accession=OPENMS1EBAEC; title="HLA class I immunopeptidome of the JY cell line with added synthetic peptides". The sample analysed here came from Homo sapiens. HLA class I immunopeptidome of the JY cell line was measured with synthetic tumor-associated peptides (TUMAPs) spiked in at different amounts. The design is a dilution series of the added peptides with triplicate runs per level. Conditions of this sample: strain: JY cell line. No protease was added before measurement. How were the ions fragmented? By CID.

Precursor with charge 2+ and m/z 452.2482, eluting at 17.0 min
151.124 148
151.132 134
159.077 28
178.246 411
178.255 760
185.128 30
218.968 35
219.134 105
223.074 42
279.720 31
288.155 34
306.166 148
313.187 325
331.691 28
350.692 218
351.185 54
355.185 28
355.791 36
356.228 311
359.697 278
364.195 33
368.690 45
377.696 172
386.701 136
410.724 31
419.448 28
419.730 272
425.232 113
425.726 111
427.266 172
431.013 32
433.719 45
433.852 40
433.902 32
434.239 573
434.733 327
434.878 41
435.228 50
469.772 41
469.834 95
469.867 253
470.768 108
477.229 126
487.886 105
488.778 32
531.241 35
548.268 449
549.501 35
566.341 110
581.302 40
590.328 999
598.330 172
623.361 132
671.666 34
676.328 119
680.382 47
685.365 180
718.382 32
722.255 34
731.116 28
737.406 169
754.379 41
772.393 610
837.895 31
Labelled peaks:
m/z 219.13: y2
m/z 288.16: y3-H2O
m/z 306.17: y3
m/z 356.23: b3
m/z 377.70: b8-H2O 2+
m/z 386.70: b8 2+
m/z 427.27: b4
m/z 477.23: y5
m/z 531.24: y6-NH3
m/z 548.27: y6
m/z 581.30: b6-NH3
m/z 598.33: b6
m/z 676.33: y7
m/z 685.37: b7
m/z 754.38: b8-H2O
m/z 772.39: b8
Proposed sequence: KVQAGNSSL
Posterior probability: 99%
Alternative assignments: n/a
Modifications: none
Molecular formula: C37H66N12O14
Intensity explained: 30%
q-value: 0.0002
Organism: Homo sapiens
Precursor neutral mass: 902.482 Da